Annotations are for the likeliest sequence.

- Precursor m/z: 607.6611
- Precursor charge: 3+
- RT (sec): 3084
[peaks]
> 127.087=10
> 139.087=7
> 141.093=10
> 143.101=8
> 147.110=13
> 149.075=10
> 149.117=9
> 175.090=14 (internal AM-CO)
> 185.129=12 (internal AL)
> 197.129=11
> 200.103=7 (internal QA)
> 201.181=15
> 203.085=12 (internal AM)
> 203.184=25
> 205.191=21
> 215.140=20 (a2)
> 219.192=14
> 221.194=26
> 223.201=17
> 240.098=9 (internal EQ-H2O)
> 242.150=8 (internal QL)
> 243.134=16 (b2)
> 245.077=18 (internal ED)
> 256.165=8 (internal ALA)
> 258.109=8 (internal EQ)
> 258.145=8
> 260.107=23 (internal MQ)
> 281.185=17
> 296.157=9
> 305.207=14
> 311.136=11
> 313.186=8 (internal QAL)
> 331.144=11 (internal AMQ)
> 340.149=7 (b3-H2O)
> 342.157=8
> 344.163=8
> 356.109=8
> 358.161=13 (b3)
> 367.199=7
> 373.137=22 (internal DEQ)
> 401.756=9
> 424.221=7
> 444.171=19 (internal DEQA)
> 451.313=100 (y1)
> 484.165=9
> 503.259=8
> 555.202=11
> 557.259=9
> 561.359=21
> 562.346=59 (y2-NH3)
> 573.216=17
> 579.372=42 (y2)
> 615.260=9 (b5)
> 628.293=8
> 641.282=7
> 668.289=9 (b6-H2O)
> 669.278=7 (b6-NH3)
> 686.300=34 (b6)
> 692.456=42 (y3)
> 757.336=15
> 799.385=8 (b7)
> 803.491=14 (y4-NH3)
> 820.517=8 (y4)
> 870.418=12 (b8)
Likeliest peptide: IEDEQALAMQLQK[iTRAQ8plex]
Confidence: 99%
PTMs: an iTRAQ 8-plex tag on K13; Error: -2.3 ppm; Intensity explained: 59%; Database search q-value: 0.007; Neutral mass: 1819.961 Da; Stretches of unproven order: I1-E2, E4-Q5

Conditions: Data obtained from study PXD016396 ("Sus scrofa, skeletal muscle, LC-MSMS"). The sample is from Sus scrofa domesticus. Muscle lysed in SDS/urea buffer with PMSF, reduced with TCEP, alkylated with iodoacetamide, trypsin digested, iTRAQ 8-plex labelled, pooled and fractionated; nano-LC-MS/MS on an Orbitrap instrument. Conditions of this sample: run type: fraction series; strain: Duroc x Landrace x Large White crossbred; material: longissimus dorsi skeletal muscle; multiplexed diets: control (1.31% lysine), lysine deficiency (0.83% lysine), lysine rescue, pooled reference; fraction: 8. The protease here was trypsin. Spectra were acquired by HCD fragmentation; the instrument was Orbitrap Fusion.